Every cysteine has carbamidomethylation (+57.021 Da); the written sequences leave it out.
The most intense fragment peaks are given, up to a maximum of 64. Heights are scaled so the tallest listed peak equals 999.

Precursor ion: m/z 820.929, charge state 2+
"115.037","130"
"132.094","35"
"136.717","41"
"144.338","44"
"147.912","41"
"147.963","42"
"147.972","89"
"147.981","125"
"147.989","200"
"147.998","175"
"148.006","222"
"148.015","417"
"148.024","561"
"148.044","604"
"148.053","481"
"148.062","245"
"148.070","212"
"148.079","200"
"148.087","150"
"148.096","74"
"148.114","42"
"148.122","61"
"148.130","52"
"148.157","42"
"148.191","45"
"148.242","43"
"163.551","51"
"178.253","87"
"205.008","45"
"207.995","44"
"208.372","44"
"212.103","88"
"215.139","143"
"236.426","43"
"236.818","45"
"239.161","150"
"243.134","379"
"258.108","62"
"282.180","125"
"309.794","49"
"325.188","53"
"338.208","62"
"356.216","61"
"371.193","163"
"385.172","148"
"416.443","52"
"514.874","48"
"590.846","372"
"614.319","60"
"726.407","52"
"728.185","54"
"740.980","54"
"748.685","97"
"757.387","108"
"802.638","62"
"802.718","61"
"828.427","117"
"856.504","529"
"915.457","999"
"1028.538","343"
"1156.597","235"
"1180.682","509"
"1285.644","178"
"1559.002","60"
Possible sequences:
1. ELLEQISAFDNVPR[+10.0083] 0.99
Modified residues: a heavy SILAC label on R14 | Chemical formula: C66[13C]6H115N15[15N]4O24 | Theoretical neutral mass: 1639.8445 Da | Backbone bonds with an ion: 8 of 13 | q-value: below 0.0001 | Taxon: Homo sapiens | Observed mass: 1639.843 Da | Order taken from the database: E1-L2, F9-V12, P13-R14
Ions assigned: 215.139 = a2+; 243.134 = b2+; 282.180 = y2+; 338.208 = b3-H2O+; 356.216 = b3+; 371.193 = LEQ internal; 726.407 = b6+; 757.387 = y6+; 828.427 = y7+; 915.457 = y8+; 1028.538 = y9+; 1156.597 = y10+; 1285.644 = y11+

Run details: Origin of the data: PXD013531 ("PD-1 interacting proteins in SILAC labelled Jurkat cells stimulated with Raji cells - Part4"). Origin (species): Homo sapiens. Conditions of this sample: strain: Jurkat T cells with heavy-labelled Raji B cells; material: PD-1-OST affinity-purified complexes from cell lysate; extract: Strep-Tactin affinity purification. Proteins were cut into peptides with trypsin. Recorded on Orbitrap Fusion Lumos. Multiply charged fragments may be listed at their singly charged m/z, since the data were charge-deconvoluted.